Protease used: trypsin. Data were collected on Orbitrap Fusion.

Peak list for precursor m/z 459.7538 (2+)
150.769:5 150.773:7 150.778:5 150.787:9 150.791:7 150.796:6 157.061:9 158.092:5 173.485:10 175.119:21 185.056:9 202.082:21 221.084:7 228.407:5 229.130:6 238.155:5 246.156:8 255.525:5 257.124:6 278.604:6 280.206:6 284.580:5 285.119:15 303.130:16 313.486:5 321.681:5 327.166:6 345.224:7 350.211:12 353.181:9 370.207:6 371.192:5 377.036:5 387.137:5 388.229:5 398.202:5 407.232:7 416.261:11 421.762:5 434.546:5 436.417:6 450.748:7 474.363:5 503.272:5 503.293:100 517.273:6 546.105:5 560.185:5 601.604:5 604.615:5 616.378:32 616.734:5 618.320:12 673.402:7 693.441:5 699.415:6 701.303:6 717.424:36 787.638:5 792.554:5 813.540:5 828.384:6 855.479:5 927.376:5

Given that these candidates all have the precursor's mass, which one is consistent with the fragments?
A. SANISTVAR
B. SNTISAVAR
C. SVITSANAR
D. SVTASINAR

B, that is, SNTISAVAR.

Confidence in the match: 99%
Annotated peaks:
y1-NH3: 158.092
y1: 175.119
b2-NH3: 185.056
b2: 202.082
y2-NH3: 229.130
y2: 246.156
b3-H2O: 285.119
b3: 303.130
y3: 345.224
y7-H2O++: 350.211
b4-H2O: 398.202
y8-H2O++: 407.232
y4: 416.261
precursor-H2O++: 450.748
y5: 503.293
y6: 616.378
y7-H2O: 699.415
y7: 717.424